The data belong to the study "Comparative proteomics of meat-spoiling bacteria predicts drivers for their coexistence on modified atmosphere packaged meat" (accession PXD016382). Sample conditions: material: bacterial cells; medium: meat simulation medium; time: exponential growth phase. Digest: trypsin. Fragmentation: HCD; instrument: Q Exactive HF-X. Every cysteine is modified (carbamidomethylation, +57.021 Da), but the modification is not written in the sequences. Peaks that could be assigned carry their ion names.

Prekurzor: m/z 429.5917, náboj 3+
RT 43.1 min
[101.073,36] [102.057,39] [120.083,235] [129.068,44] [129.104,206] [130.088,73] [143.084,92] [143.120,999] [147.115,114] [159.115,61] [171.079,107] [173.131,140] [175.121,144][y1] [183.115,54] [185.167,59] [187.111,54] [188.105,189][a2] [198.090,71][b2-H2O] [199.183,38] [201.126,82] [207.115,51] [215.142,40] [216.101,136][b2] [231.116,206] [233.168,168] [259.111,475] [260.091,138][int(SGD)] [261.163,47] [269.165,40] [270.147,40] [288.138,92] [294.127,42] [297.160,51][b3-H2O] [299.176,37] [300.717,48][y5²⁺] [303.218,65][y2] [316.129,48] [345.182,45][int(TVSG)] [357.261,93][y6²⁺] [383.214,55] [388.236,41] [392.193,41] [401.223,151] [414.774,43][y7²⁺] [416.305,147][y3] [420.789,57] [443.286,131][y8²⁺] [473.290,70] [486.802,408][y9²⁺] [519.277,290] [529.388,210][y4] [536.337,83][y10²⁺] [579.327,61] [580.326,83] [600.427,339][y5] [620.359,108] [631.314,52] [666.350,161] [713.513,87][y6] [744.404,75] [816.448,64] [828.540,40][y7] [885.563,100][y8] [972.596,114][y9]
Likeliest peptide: NTVSGDIALLKR 0.99
PTMs: none
Elemental formula: C55H99N17O18
Monoisotopic mass: 1285.7354 Da
Precursor error: +13.9 ppm
Share of listed intensity explained: 35%
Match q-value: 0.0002
Organism: Carnobacterium maltaromaticum
Order not shown by the fragments: N1-T2